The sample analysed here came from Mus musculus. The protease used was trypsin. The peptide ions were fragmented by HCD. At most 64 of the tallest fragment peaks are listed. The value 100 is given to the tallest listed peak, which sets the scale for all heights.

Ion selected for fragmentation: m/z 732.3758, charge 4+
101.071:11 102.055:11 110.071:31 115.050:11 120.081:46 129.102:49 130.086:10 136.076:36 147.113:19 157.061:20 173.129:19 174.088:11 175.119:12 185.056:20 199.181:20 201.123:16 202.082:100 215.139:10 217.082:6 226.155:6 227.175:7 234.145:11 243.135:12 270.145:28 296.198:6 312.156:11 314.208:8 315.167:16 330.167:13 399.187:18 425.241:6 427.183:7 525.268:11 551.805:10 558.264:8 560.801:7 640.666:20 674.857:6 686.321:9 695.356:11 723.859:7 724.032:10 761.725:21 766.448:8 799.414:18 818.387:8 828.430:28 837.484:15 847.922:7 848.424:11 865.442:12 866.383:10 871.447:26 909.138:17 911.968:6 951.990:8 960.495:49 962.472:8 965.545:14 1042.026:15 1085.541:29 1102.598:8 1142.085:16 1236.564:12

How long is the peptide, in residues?
The peptide has 26 residues.

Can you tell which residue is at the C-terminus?
Residue: lysine (K).

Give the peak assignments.
ion	m/z
imm. Q	101.071
imm. E	102.055
imm. H	110.071
imm. F	120.081
y1-H2O+	129.102
y1-NH3+	130.086
imm. Y	136.076
y1+	147.113
int. SI-CO	173.129
a2+	174.088
b2-NH3+	185.056
int. IL-CO	199.181
int. SI	201.123
b2+	202.082
int. LE-CO	215.139
int. ES	217.082
int. PK	226.155
int. IL	227.175
y2+	234.145
int. LE	243.135
int. SIL-H2O	296.198
int. LES-H2O	312.156
int. SIL	314.208
b3+	315.167
int. LES	330.167
b4-NH3+	427.183
y5+	525.268
y10++	551.805
y17+++	640.666
y19+++	724.032
y20+++	761.725
y7+	766.448
y21+++	799.414
y22+++	828.430
y8+	837.484
y15++	847.922
y15++ isotope	848.424
y23+++	871.447
y24+++	909.138
y16++	911.968
y17-NH3++	951.990
y17++	960.495
y9+	965.545
y18++	1042.026
y19++	1085.541
y10+	1102.598
y20++	1142.085

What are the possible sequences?
SNLESILSYPKDFAC[Carbamidomethyl]VHQALKGFSSK - 99%

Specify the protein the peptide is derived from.
Plasma protease C1 inhibitor (Serping1, P97290), residues 196 to 221.

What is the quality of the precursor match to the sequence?
A theoretical m/z of 732.3746 puts the error at +1.6 ppm.

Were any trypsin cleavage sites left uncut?
2; cleavage was missed after K11 and K21.